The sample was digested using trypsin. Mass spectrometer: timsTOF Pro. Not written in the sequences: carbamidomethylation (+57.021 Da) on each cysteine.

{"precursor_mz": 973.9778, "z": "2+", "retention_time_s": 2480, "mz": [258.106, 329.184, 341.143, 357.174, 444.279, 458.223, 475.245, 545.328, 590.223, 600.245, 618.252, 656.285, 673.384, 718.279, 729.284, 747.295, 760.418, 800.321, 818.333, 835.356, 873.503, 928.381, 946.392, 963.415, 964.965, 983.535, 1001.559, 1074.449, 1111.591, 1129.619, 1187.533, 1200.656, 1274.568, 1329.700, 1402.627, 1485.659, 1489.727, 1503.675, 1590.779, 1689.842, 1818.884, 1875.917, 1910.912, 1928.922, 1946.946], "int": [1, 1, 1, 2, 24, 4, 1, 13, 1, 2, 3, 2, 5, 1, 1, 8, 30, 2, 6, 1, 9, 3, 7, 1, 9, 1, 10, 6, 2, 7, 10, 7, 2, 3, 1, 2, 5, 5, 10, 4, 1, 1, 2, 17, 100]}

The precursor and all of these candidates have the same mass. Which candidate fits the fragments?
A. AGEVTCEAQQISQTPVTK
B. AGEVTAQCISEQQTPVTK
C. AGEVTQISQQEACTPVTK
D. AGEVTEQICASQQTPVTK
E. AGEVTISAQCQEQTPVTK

A.

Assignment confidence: 99%
Assigned peaks: parent at 1946.946; y7 at 760.418; y4 at 444.279; y5 at 545.328; b11 at 1187.533; y14 at 1590.779; y9 at 1001.559; y8 at 873.503; parent-H2O^2 at 964.965; b7 at 747.295; b9 at 946.392; y10 at 1129.619; y11 at 1200.656; b8 at 818.333; b10 at 1074.449; b14 at 1503.675; y6 at 673.384; y13 at 1489.727; b5 at 458.223; y15 at 1689.842; y12 at 1329.700; b6 at 618.252; b9-H2O at 928.381; b4 at 357.174; b6-H2O at 600.245; b12 at 1274.568; b14-H2O at 1485.659; b8-H2O at 800.321; b13 at 1402.627; b7-H2O at 729.284; y16 at 1818.884; b3 at 258.106; y17 at 1875.917